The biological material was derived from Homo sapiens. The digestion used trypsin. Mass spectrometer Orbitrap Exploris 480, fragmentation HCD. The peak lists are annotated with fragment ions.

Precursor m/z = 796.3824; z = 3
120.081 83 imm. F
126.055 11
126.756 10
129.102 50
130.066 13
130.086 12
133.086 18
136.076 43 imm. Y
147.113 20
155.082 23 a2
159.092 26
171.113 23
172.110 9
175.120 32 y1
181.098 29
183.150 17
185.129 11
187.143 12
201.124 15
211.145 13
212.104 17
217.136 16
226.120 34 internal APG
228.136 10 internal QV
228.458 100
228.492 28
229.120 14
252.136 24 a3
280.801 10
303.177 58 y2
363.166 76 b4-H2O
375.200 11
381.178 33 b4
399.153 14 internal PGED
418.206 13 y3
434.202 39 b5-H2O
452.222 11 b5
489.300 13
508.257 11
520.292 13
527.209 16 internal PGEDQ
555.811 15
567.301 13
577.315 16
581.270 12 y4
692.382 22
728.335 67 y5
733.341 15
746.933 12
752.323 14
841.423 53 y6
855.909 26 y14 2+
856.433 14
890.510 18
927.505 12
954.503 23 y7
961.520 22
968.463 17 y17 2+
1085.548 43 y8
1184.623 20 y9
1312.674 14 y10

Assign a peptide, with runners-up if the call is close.
(pyro)-QAPTAPGAPGEDQVMLIFYDQR, high

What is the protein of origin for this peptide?
Phosphatidylinositol N-acetylglucosaminyltransferase subunit Q (PIGQ, Q9BRB3), residues 113 to 134.

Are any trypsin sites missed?
Count: 0.

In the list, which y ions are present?
y1, y2, y3, y4, y5, y6, y7, y8, y9, y10, y14 and y17.